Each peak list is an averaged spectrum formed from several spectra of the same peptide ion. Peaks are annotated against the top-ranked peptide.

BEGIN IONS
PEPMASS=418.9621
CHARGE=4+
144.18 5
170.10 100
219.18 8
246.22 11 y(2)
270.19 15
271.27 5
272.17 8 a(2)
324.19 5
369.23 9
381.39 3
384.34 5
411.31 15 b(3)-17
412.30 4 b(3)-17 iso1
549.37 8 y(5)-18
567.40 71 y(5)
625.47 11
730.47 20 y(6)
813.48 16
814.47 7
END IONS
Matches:
1. WLKPDGVM(ox)YPSHAR (confidence 60%)

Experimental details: The sample was sourced from Zea mays. Fragmentation technique: HCD. The fragment scans are low resolution (about ±0.5 m/z).